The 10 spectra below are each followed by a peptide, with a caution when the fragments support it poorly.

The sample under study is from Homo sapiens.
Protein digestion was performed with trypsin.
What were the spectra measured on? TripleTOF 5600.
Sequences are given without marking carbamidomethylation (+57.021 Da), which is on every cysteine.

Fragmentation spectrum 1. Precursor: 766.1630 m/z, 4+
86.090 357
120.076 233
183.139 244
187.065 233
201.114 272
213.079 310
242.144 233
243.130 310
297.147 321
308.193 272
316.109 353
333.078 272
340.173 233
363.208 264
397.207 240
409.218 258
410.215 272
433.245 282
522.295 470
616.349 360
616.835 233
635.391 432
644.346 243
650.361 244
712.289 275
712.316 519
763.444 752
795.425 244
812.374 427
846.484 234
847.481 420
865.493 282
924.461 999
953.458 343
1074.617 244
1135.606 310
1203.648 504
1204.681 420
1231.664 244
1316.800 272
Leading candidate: ALSHILQTPIEIIQADSPPIIVGEEYSK
ID confidence: probable, 90%
Organism: Homo sapiens
Identified fragments:
| m/z | ion |
|---|---|
| 397.207 | y3+ |
| 712.316 | y6+ |
| 924.461 | y8+ |
| 1231.664 | y11+ |
| 409.218 | b4+ |
| 522.295 | b5+ |
| 635.391 | b6+ |
| 763.444 | b7+ |
| 1074.617 | b10+ |
| 846.484 | b8-H2O+ |
| 847.481 | b8-NH3+ |
| 650.361 | b12-NH3++ |

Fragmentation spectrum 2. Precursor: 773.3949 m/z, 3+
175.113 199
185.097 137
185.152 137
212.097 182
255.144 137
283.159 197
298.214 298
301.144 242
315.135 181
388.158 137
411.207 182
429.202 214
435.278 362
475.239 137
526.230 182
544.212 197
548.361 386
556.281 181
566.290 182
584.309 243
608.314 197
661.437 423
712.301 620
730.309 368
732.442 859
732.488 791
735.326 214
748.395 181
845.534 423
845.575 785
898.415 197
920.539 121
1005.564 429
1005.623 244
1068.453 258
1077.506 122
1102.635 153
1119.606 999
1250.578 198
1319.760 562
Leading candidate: QTAQDWPATSLNCIAILFLR
ID confidence: probable, 90%
Organism: Homo sapiens
Identified fragments:
| m/z | ion |
|---|---|
| 435.278 | y3+ |
| 548.361 | y4+ |
| 661.437 | y5+ |
| 732.488 | y6+ |
| 845.575 | y7+ |
| 1319.760 | y11+ |
| 429.202 | b4+ |
| 730.309 | b6+ |
| 898.415 | b8+ |
| 1102.635 | y9-NH3+ |
| 411.207 | b4-H2O+ |
| 526.230 | b5-H2O+ |
| 712.301 | b6-H2O+ |
| 298.214 | IAI internal |
| 315.135 | AQD internal |
| 584.309 | PATSLN internal |

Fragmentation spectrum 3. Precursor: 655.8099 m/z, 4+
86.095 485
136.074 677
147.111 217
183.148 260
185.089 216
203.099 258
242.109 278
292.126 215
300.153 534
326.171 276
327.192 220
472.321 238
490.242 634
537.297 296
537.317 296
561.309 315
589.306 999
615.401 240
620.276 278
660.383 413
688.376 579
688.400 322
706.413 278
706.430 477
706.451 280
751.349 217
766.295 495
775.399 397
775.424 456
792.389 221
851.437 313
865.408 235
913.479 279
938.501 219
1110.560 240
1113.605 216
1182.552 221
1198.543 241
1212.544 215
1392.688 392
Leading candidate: RGFEVVYM[Oxidation]TEPIDEYCVQQLK
ID confidence: probable, 90%
Organism: Homo sapiens
Identified fragments:
| m/z | ion |
|---|---|
| 147.111 | y1+ |
| 775.424 | y6+ |
| 1182.552 | y9+ |
| 1392.688 | y11+ |
| 490.242 | b4+ |
| 589.306 | b5+ |
| 688.376 | b6+ |
| 851.437 | b7+ |
| 660.383 | a6+ |
| 326.171 | PID internal |
| 86.095 | L/I immonium |
| 136.074 | Y immonium |

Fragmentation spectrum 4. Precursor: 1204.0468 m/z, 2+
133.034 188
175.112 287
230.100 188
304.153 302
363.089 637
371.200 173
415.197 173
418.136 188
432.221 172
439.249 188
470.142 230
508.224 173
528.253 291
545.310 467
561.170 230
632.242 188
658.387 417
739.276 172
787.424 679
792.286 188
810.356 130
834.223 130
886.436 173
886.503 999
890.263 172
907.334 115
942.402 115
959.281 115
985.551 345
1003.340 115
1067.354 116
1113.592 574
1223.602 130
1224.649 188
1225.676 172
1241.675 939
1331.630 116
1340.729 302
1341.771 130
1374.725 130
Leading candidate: TDSCDVNDCVQQVVELLQER
ID confidence: probable, 90%
Organism: Homo sapiens
Identified fragments:
| m/z | ion |
|---|---|
| 432.221 | y3+ |
| 545.310 | y4+ |
| 658.387 | y5+ |
| 787.424 | y6+ |
| 886.503 | y7+ |
| 985.551 | y8+ |
| 1241.675 | y10+ |
| 1340.729 | y11+ |
| 792.286 | b7+ |
| 1067.354 | b9+ |
| 415.197 | y3-NH3+ |
| 1224.649 | y10-NH3+ |
| 561.170 | b5-H2O+ |

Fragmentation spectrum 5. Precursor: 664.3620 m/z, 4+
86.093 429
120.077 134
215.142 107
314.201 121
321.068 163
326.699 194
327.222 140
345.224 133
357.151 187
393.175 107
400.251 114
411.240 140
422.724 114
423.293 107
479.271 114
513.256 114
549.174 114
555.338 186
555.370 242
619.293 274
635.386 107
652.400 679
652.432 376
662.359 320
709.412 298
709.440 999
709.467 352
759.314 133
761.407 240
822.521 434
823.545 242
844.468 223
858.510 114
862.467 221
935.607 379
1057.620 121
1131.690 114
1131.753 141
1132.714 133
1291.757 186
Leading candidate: FSSAVGLVTIVECCPVLLGPPLLGR
ID confidence: probable, 90%
Organism: Homo sapiens
Identified fragments:
| m/z | ion |
|---|---|
| 345.224 | y3+ |
| 555.370 | y5+ |
| 709.440 | y7+ |
| 822.521 | y8+ |
| 935.607 | y9+ |
| 1291.757 | y12+ |
| 393.175 | b4+ |
| 662.359 | b7+ |
| 761.407 | b8+ |
| 862.467 | b9+ |
| 635.386 | y6-NH3+ |
| 844.468 | b9-H2O+ |

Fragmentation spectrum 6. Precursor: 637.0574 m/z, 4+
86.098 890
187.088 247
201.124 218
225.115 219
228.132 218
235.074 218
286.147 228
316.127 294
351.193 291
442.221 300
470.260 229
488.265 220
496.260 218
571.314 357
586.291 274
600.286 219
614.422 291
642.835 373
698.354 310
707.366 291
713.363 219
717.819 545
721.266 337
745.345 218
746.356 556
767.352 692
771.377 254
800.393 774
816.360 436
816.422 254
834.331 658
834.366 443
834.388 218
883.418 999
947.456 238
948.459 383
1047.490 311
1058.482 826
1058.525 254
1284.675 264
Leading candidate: MTPRFDSNNVVLIEDNGNPVGTR
ID confidence: uncertain, 60%
Identified fragments:
| m/z | ion |
|---|---|
| 1058.482 | y10+ |
| 586.291 | y11++ |
| 1284.675 | y12+ |
| 642.835 | y12++ |
| 948.459 | y18-NH3++ |
| 800.393 | b14-NH3++ |
| 316.127 | SNN internal |
| 86.098 | L/I immonium |

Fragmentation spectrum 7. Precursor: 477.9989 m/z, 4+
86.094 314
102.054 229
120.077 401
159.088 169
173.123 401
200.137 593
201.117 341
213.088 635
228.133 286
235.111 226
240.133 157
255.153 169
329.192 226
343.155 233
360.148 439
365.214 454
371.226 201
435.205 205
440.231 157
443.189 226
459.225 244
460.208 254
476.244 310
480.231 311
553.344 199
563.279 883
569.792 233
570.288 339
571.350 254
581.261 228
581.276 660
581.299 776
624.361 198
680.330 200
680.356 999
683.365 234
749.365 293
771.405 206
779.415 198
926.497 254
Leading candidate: SLVASLAEPDFVVTDFAK
ID confidence: probable, 90%
Organism: Homo sapiens
Identified fragments:
| m/z | ion |
|---|---|
| 365.214 | y3+ |
| 581.299 | y5+ |
| 680.356 | y6+ |
| 779.415 | y7+ |
| 926.497 | y8+ |
| 569.792 | y10++ |
| 371.226 | b4+ |
| 571.350 | b6+ |
| 200.137 | y2-H2O+ |
| 563.279 | y5-H2O+ |
| 553.344 | b6-H2O+ |
| 624.361 | b7-H2O+ |
| 459.225 | PDFV internal |
| 86.094 | L/I immonium |
| 102.054 | E immonium |

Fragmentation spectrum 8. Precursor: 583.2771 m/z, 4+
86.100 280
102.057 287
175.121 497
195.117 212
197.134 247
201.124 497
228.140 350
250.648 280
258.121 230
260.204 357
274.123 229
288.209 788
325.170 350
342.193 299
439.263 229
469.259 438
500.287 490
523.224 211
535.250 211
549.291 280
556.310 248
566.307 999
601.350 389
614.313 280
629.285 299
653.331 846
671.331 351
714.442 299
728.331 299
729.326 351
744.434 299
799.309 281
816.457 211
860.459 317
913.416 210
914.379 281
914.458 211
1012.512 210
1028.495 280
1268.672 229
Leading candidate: LCEPEVLNSLEETYSPFFR
ID confidence: probable, 90%
Organism: Homo sapiens
Identified fragments:
| m/z | ion |
|---|---|
| 175.121 | y1+ |
| 469.259 | y3+ |
| 566.307 | y4+ |
| 653.331 | y5+ |
| 274.123 | b2+ |
| 728.331 | b6+ |
| 549.291 | y4-NH3+ |
| 1028.495 | y8-H2O+ |
| 102.057 | E immonium |

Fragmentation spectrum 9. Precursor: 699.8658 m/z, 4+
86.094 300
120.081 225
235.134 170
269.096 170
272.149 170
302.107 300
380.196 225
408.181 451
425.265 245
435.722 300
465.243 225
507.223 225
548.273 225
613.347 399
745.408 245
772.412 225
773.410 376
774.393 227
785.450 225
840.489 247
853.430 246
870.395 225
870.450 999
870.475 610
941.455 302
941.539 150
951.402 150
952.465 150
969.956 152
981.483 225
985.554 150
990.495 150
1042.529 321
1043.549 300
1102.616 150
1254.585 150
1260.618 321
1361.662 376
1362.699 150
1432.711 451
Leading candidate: GIFVQSLIPFYVATSMTAPSNFLHR
ID confidence: probable, 90%
Organism: Homo sapiens
Identified fragments:
| m/z | ion |
|---|---|
| 425.265 | y3+ |
| 773.410 | y6+ |
| 870.450 | y7+ |
| 1042.529 | y9+ |
| 1260.618 | y11+ |
| 1361.662 | y12+ |
| 1432.711 | y13+ |
| 1102.616 | b10+ |
| 853.430 | y7-NH3+ |
| 840.489 | b8-H2O+ |
| 86.094 | L/I immonium |
| 120.081 | F immonium |

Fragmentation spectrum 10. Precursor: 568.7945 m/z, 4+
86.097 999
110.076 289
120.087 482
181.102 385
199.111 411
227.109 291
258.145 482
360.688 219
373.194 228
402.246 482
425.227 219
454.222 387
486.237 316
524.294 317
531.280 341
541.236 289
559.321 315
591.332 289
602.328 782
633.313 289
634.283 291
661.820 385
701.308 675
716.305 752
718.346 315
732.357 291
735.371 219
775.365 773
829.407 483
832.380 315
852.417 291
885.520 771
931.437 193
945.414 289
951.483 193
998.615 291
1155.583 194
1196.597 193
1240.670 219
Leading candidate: TQTSDPAMLPTMIGLLAEAGVR
ID confidence: probable, 90%
Organism: Homo sapiens
Identified fragments:
| m/z | ion |
|---|---|
| 402.246 | y4+ |
| 531.280 | y5+ |
| 602.328 | y6+ |
| 885.520 | y9+ |
| 998.615 | y10+ |
| 701.308 | b7+ |
| 86.097 | L/I immonium |